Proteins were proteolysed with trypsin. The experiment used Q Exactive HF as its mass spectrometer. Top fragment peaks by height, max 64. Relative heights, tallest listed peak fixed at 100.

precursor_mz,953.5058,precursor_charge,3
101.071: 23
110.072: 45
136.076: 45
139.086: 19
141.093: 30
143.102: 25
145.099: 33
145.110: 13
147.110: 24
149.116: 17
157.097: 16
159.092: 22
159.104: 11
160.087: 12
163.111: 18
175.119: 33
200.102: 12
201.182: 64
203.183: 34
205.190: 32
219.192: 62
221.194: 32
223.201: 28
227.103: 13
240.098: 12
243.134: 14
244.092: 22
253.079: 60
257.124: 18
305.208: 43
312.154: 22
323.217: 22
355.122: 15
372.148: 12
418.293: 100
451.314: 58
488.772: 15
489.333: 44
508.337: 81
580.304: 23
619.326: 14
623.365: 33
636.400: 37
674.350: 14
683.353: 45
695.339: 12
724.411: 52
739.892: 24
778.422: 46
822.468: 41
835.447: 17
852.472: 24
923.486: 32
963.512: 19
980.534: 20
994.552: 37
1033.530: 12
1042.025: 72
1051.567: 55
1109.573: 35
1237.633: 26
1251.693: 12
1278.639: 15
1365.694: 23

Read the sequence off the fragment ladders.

With a charge of 3+, the precursor at m/z 953.5058 amounts to 2857.496 Da as a neutral molecule.

The y-ion series, read from the C-terminus, with a start of 19.018 (water plus a proton):
y1 451.314: +432.296 = K(+304.21)
y2 508.337: +57.023 = G
y3 623.365: +115.028 = D
y4 724.411: +101.046 = T
y5 852.472: +128.061 = Q
y6 980.534: +128.062 = Q
y7 1051.567: +71.033 = A
y9 1251.693: +200.126 = a gap (could be L/I + S, or T + V, in either order)
Delta (MH+ - last y): 1606.81 = an unread stretch

Starting from a proton (1.007), the b series reads from the N-terminus:
b1 418.293: +417.286 = L/I with the terminal +304.21
b2 489.333: +71.040 = A
b3 636.400: +147.067 = F
b 822.468: +186.068 = a gap (could be W, or A + D, or E + G, in either order)
b 994.552: +172.084 = a gap (could be A + T, in either order)
b 1109.573: +115.021 = D
b 1237.633: +128.060 = Q
b 1365.694: +128.061 = Q

b 1365.694 plus y 1251.693 differs from the neutral mass plus two protons by 242.12 = a gap (could be E + L/I, in either order)

Combined: (itraq8)-LAF{186.068}{172.084}DQQ{242.12}{200.126}AQQTDGK(itraq8). These steps give only the mass of each gap. Read L as L or I.

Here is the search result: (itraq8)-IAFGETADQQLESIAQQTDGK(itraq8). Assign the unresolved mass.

- GE: calculated 186.064, observed 186.068
- TA: calculated 172.085, observed 172.084
- LE: calculated 242.127, observed 242.12
- SI: calculated 200.116, observed 200.126
Calculated mass 2857.492 Da; observed 2857.496 Da.

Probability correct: 99%
Fragment annotation: imm(Q) 101.071, internal-DQQ 372.148, b1 418.293, y1 451.314, b2 489.333, y2 508.337, y3 623.365, b3 636.400, y4 724.411, b5 822.468, y5-NH3 835.447, y5 852.472, y6-NH3 963.512, y6 980.534, b7 994.552, y7 1051.567, b8 1109.573, b9 1237.633, y9 1251.693, b10 1365.694